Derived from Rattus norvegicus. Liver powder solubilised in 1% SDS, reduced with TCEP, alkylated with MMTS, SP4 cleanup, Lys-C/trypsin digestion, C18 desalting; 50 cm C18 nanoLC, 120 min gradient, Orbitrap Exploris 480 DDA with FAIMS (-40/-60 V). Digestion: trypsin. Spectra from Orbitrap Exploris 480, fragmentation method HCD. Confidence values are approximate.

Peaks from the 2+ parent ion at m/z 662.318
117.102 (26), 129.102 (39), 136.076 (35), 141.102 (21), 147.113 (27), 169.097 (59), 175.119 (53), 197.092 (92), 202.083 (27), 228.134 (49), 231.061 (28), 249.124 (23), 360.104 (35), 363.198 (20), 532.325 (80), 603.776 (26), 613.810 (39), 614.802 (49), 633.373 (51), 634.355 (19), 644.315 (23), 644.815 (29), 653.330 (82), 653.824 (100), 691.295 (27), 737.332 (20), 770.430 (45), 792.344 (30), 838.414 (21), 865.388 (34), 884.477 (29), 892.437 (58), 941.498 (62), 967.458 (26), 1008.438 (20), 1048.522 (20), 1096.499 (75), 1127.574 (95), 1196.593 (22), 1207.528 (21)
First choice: VQEEMLNEGFK - very likely
Modifications: none | Molecular formula: C57H90N14O20S | Intensity explained: 17% | Protein: RCG28487 (Gbp7, A6HW64) | Location: 555-565 | Species: Rattus norvegicus | Observed mass: 1322.621 Da | Stretches of unproven order: V1-Q2, M5-F10
Explained peaks:
y1	147.113
y7	838.414
y8	967.458
y9	1096.499
b2	228.134
y1-H2O	129.102
y10-NH3	1207.528
y10-H2O^2	603.776